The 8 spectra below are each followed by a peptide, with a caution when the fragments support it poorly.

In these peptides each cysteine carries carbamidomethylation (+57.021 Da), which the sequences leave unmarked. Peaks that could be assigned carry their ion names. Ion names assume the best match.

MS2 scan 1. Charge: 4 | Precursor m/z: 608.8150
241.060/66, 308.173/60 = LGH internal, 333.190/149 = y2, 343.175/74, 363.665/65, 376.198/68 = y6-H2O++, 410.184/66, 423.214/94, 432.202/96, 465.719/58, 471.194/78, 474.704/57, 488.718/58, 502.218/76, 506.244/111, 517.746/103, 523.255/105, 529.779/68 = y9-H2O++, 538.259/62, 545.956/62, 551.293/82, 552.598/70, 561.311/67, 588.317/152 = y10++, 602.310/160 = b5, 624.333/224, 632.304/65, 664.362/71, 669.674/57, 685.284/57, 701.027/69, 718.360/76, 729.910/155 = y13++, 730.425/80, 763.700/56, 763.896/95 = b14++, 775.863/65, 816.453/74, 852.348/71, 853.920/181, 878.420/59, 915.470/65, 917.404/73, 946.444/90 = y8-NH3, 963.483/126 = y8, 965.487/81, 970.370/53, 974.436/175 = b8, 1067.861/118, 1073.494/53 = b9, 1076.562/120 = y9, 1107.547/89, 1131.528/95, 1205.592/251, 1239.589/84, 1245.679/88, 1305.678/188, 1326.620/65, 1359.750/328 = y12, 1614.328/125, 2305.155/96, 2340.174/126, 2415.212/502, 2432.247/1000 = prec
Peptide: KQGCKNEEVLAVLGHELGHWK
ID confidence: fairly high

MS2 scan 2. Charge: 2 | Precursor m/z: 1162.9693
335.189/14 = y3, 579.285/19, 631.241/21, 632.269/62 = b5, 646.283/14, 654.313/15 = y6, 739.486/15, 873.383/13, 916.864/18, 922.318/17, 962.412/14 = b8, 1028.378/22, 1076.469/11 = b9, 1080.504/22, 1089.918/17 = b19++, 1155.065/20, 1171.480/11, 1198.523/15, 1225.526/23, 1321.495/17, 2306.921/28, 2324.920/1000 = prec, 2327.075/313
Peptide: DELHHSGWNTCSSCFGDSTK
ID confidence: fairly high

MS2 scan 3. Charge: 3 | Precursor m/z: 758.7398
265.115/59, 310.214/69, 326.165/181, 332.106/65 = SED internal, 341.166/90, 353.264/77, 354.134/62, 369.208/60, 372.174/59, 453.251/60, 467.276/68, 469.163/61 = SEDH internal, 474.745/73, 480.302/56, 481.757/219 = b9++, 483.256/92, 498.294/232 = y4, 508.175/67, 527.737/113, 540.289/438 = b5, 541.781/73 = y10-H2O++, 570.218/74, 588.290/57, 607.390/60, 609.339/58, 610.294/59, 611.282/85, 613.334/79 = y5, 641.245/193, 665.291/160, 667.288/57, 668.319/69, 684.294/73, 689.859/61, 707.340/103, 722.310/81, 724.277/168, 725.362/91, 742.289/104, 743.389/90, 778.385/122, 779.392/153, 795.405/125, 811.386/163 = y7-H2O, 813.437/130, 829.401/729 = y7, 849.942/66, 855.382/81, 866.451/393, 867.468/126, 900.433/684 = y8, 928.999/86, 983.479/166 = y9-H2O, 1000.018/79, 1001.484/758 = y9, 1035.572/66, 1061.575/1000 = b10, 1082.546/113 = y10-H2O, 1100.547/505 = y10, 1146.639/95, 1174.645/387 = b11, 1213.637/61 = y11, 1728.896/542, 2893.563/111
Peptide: ALAFHPVEPVLVTASEDHTLK
ID confidence: fairly high

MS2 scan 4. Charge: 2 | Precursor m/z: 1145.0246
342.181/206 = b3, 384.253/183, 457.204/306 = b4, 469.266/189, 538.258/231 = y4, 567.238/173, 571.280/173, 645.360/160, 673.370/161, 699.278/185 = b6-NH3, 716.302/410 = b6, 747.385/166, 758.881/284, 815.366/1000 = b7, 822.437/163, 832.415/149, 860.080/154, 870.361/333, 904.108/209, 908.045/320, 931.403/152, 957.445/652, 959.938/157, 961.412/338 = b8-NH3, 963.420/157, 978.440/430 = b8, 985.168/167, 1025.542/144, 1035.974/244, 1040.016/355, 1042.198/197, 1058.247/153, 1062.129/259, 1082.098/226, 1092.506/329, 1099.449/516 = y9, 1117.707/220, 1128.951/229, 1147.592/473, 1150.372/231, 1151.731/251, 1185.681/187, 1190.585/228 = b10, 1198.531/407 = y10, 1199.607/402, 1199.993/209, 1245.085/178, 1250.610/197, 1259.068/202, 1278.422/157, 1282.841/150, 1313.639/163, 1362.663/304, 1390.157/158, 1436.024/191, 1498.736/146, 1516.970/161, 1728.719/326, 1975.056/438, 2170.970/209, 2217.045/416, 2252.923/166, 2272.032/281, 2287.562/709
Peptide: NNIDQMVYIVTEDTDDFTR
ID confidence: fairly high

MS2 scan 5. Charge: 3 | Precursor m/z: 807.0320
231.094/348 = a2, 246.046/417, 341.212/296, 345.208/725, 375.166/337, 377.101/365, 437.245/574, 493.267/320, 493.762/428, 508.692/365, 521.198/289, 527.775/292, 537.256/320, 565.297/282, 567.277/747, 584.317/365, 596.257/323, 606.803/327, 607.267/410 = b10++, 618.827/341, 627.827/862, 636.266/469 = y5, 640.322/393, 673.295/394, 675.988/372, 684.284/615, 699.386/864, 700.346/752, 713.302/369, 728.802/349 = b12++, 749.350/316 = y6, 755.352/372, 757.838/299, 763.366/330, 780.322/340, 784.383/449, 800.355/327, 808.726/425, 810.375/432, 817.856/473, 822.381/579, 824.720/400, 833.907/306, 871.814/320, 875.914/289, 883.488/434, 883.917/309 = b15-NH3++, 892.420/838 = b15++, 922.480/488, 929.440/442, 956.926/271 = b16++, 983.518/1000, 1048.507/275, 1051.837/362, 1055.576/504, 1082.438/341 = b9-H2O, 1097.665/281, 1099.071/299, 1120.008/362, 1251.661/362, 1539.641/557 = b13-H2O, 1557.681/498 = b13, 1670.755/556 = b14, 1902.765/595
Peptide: EENLSMHQMLDQTLLELNNM[Oxidation]
ID confidence: fairly high

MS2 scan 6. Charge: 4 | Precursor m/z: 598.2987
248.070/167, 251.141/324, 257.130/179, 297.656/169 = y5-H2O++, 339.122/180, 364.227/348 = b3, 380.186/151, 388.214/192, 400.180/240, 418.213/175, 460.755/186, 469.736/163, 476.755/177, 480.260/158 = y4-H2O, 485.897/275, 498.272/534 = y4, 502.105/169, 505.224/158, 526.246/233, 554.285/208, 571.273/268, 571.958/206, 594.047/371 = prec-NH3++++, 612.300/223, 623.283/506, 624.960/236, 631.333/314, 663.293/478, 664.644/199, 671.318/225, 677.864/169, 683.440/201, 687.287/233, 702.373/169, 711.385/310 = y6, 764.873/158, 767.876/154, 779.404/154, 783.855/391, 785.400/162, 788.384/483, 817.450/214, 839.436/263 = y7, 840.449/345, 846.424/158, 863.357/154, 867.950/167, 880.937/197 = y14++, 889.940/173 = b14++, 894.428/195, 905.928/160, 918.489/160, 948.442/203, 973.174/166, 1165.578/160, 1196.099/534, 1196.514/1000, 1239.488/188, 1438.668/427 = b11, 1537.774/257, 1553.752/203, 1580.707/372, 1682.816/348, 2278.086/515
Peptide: LHLHEWICHPDLQVNSHVR
ID confidence: fairly high

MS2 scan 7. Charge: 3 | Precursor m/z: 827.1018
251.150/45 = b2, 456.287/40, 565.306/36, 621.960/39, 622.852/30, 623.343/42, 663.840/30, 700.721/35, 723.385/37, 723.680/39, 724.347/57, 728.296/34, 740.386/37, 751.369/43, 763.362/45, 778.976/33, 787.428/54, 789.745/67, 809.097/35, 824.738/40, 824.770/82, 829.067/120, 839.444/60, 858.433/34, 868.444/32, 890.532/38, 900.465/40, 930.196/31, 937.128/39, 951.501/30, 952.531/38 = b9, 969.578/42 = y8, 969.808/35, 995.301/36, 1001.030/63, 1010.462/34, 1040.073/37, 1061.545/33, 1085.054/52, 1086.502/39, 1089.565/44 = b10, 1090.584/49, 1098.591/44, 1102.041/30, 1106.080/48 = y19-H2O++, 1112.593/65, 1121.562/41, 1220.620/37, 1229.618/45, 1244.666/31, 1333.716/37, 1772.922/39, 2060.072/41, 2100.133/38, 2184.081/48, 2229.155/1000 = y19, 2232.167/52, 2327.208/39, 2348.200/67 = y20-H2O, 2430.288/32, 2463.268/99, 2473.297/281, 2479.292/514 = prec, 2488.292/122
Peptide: LHPSFLSAVHYEEPTIQIELR
ID confidence: low

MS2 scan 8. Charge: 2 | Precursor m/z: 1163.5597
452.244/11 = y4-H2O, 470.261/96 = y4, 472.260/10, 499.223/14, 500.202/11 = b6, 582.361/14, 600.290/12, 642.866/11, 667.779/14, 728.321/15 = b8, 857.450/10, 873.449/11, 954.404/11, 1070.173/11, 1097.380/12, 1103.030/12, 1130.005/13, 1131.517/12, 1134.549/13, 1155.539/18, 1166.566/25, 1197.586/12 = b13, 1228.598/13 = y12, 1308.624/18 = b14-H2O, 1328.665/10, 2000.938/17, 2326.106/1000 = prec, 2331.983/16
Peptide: GQGGAEVEGDVVVEGSGESLPPEK
ID confidence: low

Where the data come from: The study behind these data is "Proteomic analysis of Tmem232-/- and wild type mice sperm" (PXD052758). The analysed material came from Mus musculus. Protease for the digest: trypsin. Instrument used: timsTOF Pro. The peak lists were processed by MaxQuant, which moves fragments of known charge to their 1+ m/z.